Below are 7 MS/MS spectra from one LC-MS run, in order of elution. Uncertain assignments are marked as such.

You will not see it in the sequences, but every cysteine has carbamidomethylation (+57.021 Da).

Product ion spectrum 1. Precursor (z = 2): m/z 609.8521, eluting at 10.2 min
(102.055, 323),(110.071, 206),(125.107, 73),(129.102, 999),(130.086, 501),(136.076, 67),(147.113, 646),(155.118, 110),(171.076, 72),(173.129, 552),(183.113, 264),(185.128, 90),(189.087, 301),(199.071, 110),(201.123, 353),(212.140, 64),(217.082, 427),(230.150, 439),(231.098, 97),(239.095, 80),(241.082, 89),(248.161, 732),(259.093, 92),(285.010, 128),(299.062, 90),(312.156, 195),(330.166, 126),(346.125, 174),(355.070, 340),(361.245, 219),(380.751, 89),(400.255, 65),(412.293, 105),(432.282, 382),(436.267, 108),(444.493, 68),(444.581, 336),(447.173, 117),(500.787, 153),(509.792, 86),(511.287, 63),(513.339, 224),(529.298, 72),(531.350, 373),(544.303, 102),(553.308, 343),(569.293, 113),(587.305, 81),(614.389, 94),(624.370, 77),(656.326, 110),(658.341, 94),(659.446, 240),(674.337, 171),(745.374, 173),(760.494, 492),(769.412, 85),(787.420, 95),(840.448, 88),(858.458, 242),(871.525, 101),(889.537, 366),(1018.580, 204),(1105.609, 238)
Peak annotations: 147.113 = y1 +K, 248.161 = y2 +T, 361.245 = y3 +L, 432.282 = y4 +A, 531.350 = y5 +V, 659.446 = y6 +K, 760.494 = y7 +T, 380.751 = y7^2, 889.537 = y8 +E, 1018.580 = y9 +E, 509.792 = y9^2, 1105.609 = y10 +S, 553.308 = y10^2, 201.123 = b2 +LS, 330.166 = b3 +E, 787.420 = b7, 858.458 = b8 +A, 129.102 = y1-H2O, 130.086 = y1-NH3, 230.150 = y2-H2O, 513.339 = y5-H2O, 871.525 = y8-H2O, 436.267 = y8-H2O^2, 500.787 = y9-H2O^2, 544.303 = y10-H2O^2, 183.113 = b2-H2O, 312.156 = b3-H2O, 769.412 = b7-H2O, 840.448 = b8-H2O, 173.129 = a2, 185.128 = AL internal, 189.087 = SE-CO internal, 199.071 = SE-H2O internal, 217.082 = SE internal, 231.098 = ET internal, 241.082 = EE-H2O internal, 259.093 = EE internal, 346.125 = SEE internal, 400.255 = TKVA internal, 412.293 = KVAL internal, 447.173 = SEET internal, 102.055 = imm(E)
Call: LSEETKVALTK
Est. probability: 99%

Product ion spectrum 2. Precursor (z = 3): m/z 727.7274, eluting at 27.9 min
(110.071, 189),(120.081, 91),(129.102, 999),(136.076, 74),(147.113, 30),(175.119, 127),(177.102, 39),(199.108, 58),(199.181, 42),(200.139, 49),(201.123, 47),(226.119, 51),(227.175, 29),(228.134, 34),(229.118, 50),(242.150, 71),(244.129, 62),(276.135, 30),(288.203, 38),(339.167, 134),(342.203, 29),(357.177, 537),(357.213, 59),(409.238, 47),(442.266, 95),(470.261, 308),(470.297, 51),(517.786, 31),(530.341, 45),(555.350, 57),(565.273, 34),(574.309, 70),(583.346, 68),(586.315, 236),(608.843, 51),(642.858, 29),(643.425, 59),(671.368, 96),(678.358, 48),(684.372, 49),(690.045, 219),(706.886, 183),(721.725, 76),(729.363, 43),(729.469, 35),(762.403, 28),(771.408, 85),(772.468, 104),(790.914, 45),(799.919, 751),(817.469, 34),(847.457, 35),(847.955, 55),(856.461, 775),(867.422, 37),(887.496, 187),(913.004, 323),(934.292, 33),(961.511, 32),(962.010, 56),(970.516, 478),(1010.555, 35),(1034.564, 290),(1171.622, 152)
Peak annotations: 175.119 = y1 +R, 288.203 = y2 +L, 530.341 = y4 +NK, 643.425 = y5 +L, 772.468 = y6 +E, 887.496 = y7 +D, 1034.564 = y8 +F, 517.786 = y8^2, 1171.622 = y9 +H, 586.315 = y9^2, 642.858 = y10^2 +L, 671.368 = y11^2 +G, 706.886 = y12^2 +A, 771.408 = y13^2 +E, 799.919 = y14^2 +G, 856.461 = y15^2 +L, 913.004 = y16^2 +I, 970.516 = y17^2 +D, 690.045 = y18^3 +K, 242.150 = b2 +[+42.0106]-AK, 357.177 = b3 +D, 470.261 = b4 +I, 583.346 = b5 +L, 1010.555 = b10, 574.309 = b11^2 +H, 200.139 = y3-NH3^2, 762.403 = y13-H2O^2, 790.914 = y14-H2O^2, 847.457 = y15-H2O^2, 847.955 = y15-NH3^2, 961.511 = y17-H2O^2, 962.010 = y17-NH3^2, 339.167 = b3-H2O, 442.266 = a4, 555.350 = a5, 721.725 = prec-H2O^3, 199.181 = IL-CO internal, 201.123 = DI-CO internal, 227.175 = IL internal, 228.134 = LN internal, 229.118 = DI internal, 244.129 = KD internal, 342.203 = DIL internal, 357.213 = KDI internal, 470.297 = KDIL internal, 110.071 = imm(H), 120.081 = imm(F)
Call: [+42.0106]-AKDILGEAGLHFDELNKLR
Est. probability: 99%

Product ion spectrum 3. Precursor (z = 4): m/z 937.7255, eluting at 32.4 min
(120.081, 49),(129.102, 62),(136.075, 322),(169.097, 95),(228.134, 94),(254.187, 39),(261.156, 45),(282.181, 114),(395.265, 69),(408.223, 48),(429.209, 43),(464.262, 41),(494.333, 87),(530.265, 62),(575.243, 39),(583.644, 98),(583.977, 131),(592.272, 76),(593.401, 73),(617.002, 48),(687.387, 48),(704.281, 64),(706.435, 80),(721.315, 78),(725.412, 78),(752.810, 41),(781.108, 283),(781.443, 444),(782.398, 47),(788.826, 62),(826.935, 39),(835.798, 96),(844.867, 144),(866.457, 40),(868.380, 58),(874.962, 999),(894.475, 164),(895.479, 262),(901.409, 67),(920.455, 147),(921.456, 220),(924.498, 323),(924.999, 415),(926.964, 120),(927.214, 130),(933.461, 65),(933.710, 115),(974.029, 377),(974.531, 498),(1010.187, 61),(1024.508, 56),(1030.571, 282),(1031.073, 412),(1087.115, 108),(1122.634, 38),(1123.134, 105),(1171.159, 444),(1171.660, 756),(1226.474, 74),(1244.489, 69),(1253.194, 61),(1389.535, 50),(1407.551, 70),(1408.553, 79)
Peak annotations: 464.262 = y4, 874.962 = y16^2, 583.644 = y16^3, 924.498 = y17^2 +V, 974.029 = y18^2 +V, 1030.571 = y19^2 +I, 687.387 = y19^3, 1087.115 = y20^2 +I, 1122.634 = y21^2 +A, 1171.159 = y22^2 +P, 781.108 = y22^3, 228.134 = b2 +IN, 429.209 = b4 +SN, 592.272 = b5 +Y, 721.315 = b6 +E, 868.380 = b7 +F, 1244.489 = b10 +CDT, 1407.551 = b11 +Y, 575.243 = b5-NH3, 1226.474 = b10-H2O, 1389.535 = b11-H2O, 933.461 = prec-NH3^4, 169.097 = PA internal, 282.181 = PAI internal, 395.265 = PAII internal, 494.333 = PAIIV internal, 593.401 = PAIIVV internal, 120.081 = imm(F), 136.075 = imm(Y), 583.977 = y16^3 isotope, 781.443 = y22^3 isotope, 924.999 = y17^2 isotope, 933.710 = prec-NH3^4 isotope, 974.531 = y18^2 isotope, 1031.073 = y19^2 isotope, 1171.660 = y22^2 isotope, 1408.553 = b11 isotope
Call: INSNYEFCDTYPAIIVVPTSVKDDDLSKVAAFR
Est. probability: 90%

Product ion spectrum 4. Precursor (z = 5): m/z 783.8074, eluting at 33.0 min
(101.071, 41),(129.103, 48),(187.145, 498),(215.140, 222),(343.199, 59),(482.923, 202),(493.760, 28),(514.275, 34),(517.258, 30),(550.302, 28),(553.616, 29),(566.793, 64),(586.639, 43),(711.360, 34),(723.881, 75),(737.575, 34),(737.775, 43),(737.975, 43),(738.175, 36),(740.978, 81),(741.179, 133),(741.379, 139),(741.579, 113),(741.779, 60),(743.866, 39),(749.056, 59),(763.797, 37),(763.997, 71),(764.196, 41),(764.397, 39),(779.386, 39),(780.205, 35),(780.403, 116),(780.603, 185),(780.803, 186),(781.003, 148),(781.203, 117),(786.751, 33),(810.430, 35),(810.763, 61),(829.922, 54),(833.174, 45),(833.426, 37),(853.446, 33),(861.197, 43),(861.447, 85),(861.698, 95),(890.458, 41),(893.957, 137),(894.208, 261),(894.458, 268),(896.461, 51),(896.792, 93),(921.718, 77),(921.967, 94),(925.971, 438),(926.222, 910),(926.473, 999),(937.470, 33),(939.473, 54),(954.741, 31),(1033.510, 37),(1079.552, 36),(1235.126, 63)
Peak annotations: 514.275 = y4, 1033.510 = y9, 517.258 = y9^2, 566.793 = y10^2 +V, 723.881 = y12^2 +WK, 482.923 = y12^3, 829.922 = y14^2 +PD, 553.616 = y14^3, 586.639 = y15^3 +V, 711.360 = y18^3 +MKD, 749.056 = y19^3 +I, 786.751 = y20^3 +I, 810.430 = y21^3 +A, 853.446 = y22^3 +E, 896.461 = y23^3 +E, 939.473 = y24^3 +E, 740.978 = y31^5, 215.140 = b2 +TL, 343.199 = b3 +Q, 493.760 = b8^2, 550.302 = b9^2 +L, 743.866 = b12^2 +EEE, 779.386 = b13^2 +A, 1079.552 = b18^2, 1235.126 = b21^2 +VPD, 187.145 = a2, 780.205 = prec-H2O^5, 780.403 = prec-NH3^5, 101.071 = imm(Q), 741.179 = y31^5 isotope, 741.379 = y31^5 2nd isotope, 741.579 = y31^5 3rd isotope, 780.603 = prec-NH3^5 isotope, 780.803 = prec-NH3^5 2nd isotope, 781.003 = prec-NH3^5 3rd isotope, 810.763 = y21^3 isotope, 896.792 = y23^3 isotope
Call: TLQMLRENLEEEAIIMKDVPDWKVGESVFHTTR
Est. probability: 99%

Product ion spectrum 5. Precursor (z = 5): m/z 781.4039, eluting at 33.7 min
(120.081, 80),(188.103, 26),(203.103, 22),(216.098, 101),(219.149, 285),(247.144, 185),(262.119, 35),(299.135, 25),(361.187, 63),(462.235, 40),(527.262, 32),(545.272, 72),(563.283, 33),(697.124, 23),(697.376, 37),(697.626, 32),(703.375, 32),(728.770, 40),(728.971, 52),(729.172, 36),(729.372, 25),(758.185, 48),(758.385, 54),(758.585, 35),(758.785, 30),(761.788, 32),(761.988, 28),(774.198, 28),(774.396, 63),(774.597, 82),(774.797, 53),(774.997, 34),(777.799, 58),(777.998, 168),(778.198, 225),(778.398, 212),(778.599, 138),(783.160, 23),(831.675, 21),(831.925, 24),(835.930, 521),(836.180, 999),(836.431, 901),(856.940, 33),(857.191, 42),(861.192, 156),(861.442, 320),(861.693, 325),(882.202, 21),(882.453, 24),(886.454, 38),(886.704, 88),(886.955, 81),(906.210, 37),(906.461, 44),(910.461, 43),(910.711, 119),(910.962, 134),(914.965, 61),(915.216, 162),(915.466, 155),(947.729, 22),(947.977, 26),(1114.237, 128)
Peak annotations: 703.375 = y6, 1114.237 = y29^3, 247.144 = b2 +VF, 361.187 = b3 +N, 462.235 = b4 +T, 563.283 = b5 +T, 545.272 = b5-H2O, 219.149 = a2, 777.799 = prec-H2O^5, 777.998 = prec-NH3^5, 120.081 = imm(F), 778.198 = prec-NH3^5 isotope, 778.398 = prec-NH3^5 2nd isotope, 778.599 = prec-NH3^5 3rd isotope
Call: VFNTTPDDLDLHVIYDVSHNIAKVEQHVVDGKER
Est. probability: 60%
Lower-ranked matches: another sequence or form (prob. 40%)

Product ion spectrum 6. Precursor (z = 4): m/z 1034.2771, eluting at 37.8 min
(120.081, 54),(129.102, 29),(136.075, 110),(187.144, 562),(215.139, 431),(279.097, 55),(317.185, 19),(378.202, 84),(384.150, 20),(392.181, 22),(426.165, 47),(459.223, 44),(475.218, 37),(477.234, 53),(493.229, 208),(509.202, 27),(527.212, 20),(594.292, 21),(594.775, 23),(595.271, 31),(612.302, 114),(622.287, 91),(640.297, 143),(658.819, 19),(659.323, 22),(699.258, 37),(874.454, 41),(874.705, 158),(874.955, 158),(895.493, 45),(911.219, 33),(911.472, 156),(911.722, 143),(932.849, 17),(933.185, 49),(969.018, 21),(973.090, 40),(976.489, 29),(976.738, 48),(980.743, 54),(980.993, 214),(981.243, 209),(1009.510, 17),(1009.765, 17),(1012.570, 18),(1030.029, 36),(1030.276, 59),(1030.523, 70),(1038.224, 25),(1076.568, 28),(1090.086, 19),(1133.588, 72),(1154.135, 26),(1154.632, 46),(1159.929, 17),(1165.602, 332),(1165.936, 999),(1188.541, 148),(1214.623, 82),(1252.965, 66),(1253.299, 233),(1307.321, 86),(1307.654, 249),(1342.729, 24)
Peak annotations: 1188.541 = y9, 594.775 = y9^2, 658.819 = y10^2 +K, 932.849 = y23^3, 1165.602 = y30^3, 1214.623 = y31^3 +F, 1252.965 = y32^3 +D, 1307.321 = y33^3 +Y, 980.743 = y33^4, 215.139 = b2 +TL, 378.202 = b3 +Y, 493.229 = b4 +D, 640.297 = b5 +F, 475.218 = b4-H2O, 622.287 = b5-H2O, 187.144 = a2, 612.302 = a5, 384.150 = PGND internal, 392.181 = LYD internal, 426.165 = YDF internal, 120.081 = imm(F), 136.075 = imm(Y), 595.271 = y9^2 isotope, 659.323 = y10^2 isotope, 933.185 = y23^3 isotope, 980.993 = y33^4 isotope, 981.243 = y33^4 2nd isotope, 1165.936 = y30^3 isotope, 1253.299 = y32^3 isotope, 1307.654 = y33^3 isotope
Call: TLYDFPGNDAEDLPFKKGEILVIIEKPEEQWWSAR
Est. probability: 60%
Lower-ranked matches: another sequence or form (prob. 40%)

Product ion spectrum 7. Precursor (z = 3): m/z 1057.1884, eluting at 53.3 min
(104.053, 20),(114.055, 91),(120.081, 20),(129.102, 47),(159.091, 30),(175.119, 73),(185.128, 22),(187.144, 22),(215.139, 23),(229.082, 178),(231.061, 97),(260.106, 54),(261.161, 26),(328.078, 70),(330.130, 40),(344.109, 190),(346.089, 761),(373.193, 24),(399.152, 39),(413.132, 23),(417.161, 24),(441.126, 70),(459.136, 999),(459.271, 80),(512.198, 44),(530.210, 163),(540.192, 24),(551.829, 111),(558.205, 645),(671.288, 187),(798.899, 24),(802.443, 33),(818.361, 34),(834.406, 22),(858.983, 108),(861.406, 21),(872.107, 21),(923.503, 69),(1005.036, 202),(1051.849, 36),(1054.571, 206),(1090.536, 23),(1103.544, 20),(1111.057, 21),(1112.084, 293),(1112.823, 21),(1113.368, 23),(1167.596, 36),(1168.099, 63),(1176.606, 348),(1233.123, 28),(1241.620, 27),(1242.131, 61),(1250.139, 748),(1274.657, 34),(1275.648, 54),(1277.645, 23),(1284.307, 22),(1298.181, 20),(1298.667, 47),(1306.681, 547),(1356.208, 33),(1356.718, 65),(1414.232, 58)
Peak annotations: 175.119 = y1 +R, 459.271 = y8^2, 551.829 = y10^2 +GK, 802.443 = y14^2, 858.983 = y15^2 +L, 923.503 = y16^2 +E, 1005.036 = y17^2 +Y, 1054.571 = y18^2 +V, 1112.084 = y19^2 +D, 1176.606 = y20^2 +E, 1250.139 = y21^2 +F, 1306.681 = y22^2 +L, 1356.208 = y23^2 +V, 114.055 = b1 +[+42.0106]-A, 229.082 = b2 +D, 344.109 = b3 +D, 459.136 = b4 +D, 558.205 = b5 +V, 671.288 = b6 +L, 818.361 = b7 +F, 1167.596 = y20-H2O^2, 1168.099 = y20-NH3^2, 1241.620 = y21-NH3^2, 441.126 = b4-H2O, 540.192 = b5-H2O, 530.210 = a5, 231.061 = DD internal, 261.161 = LF internal, 330.130 = DDV internal, 346.089 = DDD internal, 120.081 = imm(F), 1242.131 = y21-NH3^2 isotope, 1356.718 = y23^2 isotope
Call: [+42.0106]-ADDDVLFEDVYELCEVIGKGPFSVVRR
Est. probability: 99%

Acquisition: Sampled organism(s): Homo sapiens. Conditions of this sample: clinical group: histologically normal; time: fetal; material: ovary; extract: basic reversed-phase peptide fractionation; method: basic reversed-phase fractionation, LTQ Orbitrap Velos; fraction: 14. Enzyme used for proteolysis: trypsin. These are HCD spectra.